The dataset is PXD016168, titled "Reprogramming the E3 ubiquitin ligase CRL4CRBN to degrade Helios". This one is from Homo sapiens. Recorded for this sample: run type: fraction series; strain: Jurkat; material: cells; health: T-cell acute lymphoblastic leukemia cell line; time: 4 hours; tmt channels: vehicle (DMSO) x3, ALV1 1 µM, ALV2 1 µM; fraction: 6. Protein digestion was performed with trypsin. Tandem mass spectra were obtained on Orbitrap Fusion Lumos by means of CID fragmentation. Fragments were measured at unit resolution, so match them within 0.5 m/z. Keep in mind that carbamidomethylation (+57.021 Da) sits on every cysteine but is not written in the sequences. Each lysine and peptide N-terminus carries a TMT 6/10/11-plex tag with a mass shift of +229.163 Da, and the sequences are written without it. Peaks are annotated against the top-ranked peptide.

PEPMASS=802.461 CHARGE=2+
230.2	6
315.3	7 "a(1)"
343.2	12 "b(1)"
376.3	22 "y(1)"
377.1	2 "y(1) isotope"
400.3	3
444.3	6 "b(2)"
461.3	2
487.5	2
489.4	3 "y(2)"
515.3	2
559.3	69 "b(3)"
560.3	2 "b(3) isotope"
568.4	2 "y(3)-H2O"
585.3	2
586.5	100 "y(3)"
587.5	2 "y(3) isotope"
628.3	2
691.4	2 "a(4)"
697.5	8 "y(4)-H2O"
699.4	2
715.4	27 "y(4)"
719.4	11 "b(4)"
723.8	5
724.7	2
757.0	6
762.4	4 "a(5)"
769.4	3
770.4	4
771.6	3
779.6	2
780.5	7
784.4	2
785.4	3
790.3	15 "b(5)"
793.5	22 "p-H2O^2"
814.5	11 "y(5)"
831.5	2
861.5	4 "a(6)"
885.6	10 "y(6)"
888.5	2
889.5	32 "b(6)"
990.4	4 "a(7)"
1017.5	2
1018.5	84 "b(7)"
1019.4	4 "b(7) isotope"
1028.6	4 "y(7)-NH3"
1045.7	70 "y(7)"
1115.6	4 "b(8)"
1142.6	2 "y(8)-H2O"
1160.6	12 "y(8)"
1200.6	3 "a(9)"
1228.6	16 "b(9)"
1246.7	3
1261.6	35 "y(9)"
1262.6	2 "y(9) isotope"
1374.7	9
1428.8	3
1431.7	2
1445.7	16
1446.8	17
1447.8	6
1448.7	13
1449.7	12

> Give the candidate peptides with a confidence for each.
ITDCAVEPLK
Certainty: confident, 99%